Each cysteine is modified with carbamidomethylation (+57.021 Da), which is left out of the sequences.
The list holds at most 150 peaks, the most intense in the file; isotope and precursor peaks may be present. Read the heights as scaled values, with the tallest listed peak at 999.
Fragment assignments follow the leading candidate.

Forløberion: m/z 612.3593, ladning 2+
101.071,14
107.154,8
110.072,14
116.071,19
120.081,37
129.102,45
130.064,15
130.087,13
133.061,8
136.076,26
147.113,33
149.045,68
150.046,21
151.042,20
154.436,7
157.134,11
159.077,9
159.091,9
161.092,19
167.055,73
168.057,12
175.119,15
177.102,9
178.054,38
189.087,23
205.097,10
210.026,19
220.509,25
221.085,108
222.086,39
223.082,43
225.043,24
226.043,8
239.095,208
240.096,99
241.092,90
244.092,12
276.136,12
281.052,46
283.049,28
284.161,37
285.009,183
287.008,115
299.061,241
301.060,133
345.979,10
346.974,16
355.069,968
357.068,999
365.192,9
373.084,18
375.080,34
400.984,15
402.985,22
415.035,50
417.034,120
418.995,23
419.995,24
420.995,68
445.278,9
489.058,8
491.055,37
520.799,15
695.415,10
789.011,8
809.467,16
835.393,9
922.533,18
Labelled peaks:
* 147.113 = y1 +K
* 445.278 = y4 +LGQ
* 695.415 = y6 +HI
* 809.467 = y7 +N
* 922.533 = y8 +L
* 189.087 = b2 +ST
* 129.102 = y1-18
* 130.087 = y1-17
* 284.161 = b3-18
* 161.092 = a2
* 101.071 = imm. Q
* 110.072 = imm. H
Proposed sequence: STLLNHILGQK
Est. probability: 90%
PTMs: none; Chemical formula: C54H94N16O16; Calculated monoisotopic mass: 1222.7034 Da; Error: +0.6 ppm

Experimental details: The protease here was trypsin. Data were collected on Orbitrap Fusion. Multiply charged fragments may be listed at their singly charged m/z, since the data were charge-deconvoluted.